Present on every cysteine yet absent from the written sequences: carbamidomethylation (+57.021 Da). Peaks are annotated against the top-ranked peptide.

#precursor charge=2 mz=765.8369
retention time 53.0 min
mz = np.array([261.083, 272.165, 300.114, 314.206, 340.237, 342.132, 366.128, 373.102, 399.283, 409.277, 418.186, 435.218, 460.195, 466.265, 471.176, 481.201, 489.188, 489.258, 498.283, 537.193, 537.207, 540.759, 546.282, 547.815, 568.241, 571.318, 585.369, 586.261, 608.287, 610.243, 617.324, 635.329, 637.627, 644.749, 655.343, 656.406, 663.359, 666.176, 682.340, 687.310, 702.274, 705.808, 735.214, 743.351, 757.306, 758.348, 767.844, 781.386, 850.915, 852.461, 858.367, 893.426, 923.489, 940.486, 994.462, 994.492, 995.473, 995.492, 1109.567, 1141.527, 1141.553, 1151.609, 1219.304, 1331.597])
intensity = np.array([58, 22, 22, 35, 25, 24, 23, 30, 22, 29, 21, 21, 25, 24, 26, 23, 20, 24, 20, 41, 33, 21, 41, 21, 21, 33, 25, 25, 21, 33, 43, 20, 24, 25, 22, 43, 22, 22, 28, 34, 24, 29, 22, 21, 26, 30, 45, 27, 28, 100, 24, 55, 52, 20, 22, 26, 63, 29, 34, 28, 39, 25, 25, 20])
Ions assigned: b(4) = 537.207, y(4) = 546.282, y(5) = 617.324, y(7) = 893.426, y(8) = 994.492, y(8) isotope = 995.492, y(9) = 1141.553
Peptide candidates: {"MEEFTEFAELER": "fairly high"}
Chemical formula: C67H99N15O24S | Calculated monoisotopic mass: 1529.6708 Da | Backbone bonds with an ion: 5 of 11 | Precursor neutral mass: 1529.659 Da | Stretches of unproven order: M1-E3, E6-F7, E9-R12

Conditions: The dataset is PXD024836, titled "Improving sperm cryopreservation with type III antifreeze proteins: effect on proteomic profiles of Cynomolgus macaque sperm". Sample conditions: organism: Macaca fascicularis; material: sperm. The digest was prepared with trypsin. Instrument = timsTOF Pro.